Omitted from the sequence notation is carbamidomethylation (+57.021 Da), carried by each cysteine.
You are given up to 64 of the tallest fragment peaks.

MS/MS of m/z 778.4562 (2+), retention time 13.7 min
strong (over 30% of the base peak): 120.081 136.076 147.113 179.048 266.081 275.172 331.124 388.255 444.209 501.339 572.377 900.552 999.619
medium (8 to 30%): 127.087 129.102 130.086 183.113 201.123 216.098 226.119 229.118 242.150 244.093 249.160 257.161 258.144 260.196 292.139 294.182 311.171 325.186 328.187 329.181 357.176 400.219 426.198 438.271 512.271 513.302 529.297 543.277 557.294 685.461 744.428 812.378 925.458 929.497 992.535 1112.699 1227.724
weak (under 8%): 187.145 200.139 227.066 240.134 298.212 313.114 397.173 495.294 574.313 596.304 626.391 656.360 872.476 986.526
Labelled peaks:
- 147.11: y1 +K
- 275.17: y2 +Q
- 388.26: y3 +I
- 501.34: y4 +L
- 572.38: y5 +A
- 685.46: y6 +I
- 900.55: y8 +SQ
- 999.62: y9 +V
- 1112.70: y10 +L
- 1227.72: y11 +D
- 201.12: b2 +LS
- 329.18: b3 +Q
- 444.21: b4 +D
- 557.29: b5 +L
- 656.36: b6 +V
- 129.10: y1-H2O
- 130.09: y1-NH3
- 257.16: y2-H2O
- 258.14: y2-NH3
- 183.11: b2-H2O
- 311.17: b3-H2O
- 426.20: b4-H2O
- 529.30: a5
- 216.10: int(SQ)
- 229.12: int(DL)
- 242.15: int(QI)
- 244.09: int(QD)
- 298.21: int(IAL)
- 313.11: int(SQD-H2O)
- 328.19: int(DLV)
- 331.12: int(SQD)
- 357.18: int(QDL)
- 400.22: int(SQIA)
Putative peptide: LSQDLVSQIALIQK
Match confidence: confident, 99%
Modifications: none; Bond coverage: 11 of 13; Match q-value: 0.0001; Precursor neutral mass: 1554.898 Da; Order not fixed by the main ion series: L1-S2, S7-Q8

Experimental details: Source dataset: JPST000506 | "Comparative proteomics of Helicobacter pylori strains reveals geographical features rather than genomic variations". Conditions of this sample: organism: Helicobacter pylori. For digestion, trypsin was used.